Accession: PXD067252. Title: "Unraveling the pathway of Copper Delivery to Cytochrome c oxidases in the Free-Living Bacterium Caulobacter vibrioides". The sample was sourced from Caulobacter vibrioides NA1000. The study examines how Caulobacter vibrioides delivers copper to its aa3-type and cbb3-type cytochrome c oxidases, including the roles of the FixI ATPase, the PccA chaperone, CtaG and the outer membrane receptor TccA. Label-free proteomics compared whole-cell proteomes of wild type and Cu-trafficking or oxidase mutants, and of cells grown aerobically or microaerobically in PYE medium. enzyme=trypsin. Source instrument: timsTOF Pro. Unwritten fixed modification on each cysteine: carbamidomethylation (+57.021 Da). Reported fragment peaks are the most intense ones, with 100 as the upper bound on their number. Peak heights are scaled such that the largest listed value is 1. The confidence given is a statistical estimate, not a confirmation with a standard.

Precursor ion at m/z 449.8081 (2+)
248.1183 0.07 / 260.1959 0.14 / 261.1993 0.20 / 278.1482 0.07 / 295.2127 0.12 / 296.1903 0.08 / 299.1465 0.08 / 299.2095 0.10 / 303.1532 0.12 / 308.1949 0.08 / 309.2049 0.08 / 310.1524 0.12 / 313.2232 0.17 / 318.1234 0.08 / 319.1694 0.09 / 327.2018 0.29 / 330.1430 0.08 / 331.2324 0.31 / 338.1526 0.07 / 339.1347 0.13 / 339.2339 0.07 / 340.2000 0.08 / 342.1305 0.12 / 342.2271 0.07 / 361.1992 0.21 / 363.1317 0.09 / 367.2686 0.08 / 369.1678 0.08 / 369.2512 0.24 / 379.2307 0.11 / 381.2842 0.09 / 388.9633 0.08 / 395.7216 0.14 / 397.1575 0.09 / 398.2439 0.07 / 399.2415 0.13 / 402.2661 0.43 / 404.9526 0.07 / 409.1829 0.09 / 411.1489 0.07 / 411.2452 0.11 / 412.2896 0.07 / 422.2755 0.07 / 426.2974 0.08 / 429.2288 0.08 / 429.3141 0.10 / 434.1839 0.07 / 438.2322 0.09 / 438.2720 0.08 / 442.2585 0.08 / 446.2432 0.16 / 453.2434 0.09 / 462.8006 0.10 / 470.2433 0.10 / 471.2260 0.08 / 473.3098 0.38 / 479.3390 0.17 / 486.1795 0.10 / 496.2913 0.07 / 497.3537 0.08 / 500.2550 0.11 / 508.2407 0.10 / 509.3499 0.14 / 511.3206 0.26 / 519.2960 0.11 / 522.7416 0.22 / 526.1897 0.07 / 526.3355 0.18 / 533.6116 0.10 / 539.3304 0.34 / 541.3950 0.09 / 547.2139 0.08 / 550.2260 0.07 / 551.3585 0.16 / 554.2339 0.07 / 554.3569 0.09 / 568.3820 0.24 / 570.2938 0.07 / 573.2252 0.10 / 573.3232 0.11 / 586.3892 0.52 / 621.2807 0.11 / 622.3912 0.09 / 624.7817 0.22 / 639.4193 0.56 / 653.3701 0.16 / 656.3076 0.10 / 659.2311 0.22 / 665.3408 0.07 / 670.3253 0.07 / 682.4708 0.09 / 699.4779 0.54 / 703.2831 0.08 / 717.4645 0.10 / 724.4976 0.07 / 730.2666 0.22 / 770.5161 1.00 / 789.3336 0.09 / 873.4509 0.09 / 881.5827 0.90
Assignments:
  260.1959 y2 +LK
  331.2324 y3 +A
  402.2661 y4 +A
  473.3098 y5 +A
  586.3892 y6 +L
  699.4779 y7 +I
  770.5161 y8 +A
  313.2232 b3 +KAI
  497.3537 b5 +LA
  568.3820 b6 +A
  639.4193 b7 +A
  295.2127 b3-18
  479.3390 b5-18
  551.3585 b6-17
  622.3912 b7-17
  327.2018 int. LAAA
  369.2512 int. AILA
Best candidate: KAILAAALK (99%)
Monoisotopic mass: 897.6011 Da | Intensity explained: 36% | Bond coverage: 7 of 8 | Taxon: Caulobacter vibrioides | Observed mass: 897.602 Da | Order not fixed by the main ion series: L8-K9